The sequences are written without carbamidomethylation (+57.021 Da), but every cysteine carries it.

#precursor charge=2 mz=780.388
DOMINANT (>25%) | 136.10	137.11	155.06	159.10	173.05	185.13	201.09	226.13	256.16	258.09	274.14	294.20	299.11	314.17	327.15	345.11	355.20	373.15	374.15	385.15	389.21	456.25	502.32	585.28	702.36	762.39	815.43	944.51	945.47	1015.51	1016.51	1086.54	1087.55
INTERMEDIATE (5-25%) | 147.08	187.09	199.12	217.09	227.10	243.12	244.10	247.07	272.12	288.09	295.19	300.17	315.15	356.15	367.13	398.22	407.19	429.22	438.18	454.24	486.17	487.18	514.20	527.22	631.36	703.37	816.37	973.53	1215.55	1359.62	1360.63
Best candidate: AEGSEAAELAEIYAK[Label:13C(6)15N(2)] [firm, 99%]
PTMs: a heavy SILAC label on K15 | Chemical formula: C61[13C]6H106N14[15N]2O26 | Explained intensity: 54% | Bond coverage: 13 of 14 | Source protein: ATP-binding cassette sub-family F member 3 (ABCF3, Q9NUQ8) | Residues: 280-294 | Protein's organism: Homo sapiens
Fragment ions: 155.06 -> y1; 226.13 -> y2; 389.21 -> y3; 502.32 -> y4; 631.36 -> y5; 702.36 -> y6; 815.43 -> y7; 944.51 -> y8; 1015.51 -> y9; 1086.54 -> y10; 1215.55 -> y11; 1359.62 -> y13; 201.09 -> b2; 258.09 -> b3; 345.11 -> b4; 327.15 -> b4-H2O; 456.25 -> b5-H2O; 527.22 -> b6-H2O; 173.05 -> a2; 136.10 -> imm. Y; 703.37 -> y6 iso1; 816.37 -> y7 iso1; 945.47 -> y8 iso1; 1016.51 -> y9 iso1; 1087.55 -> y10 iso1; 1360.63 -> y13 iso1

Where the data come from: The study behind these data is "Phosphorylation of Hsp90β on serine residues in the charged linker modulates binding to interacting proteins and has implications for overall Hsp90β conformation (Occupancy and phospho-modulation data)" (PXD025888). Derived from Homo sapiens. These spectra were measured on Orbitrap Fusion. Fragments were measured at unit resolution, so match them within 0.5 m/z.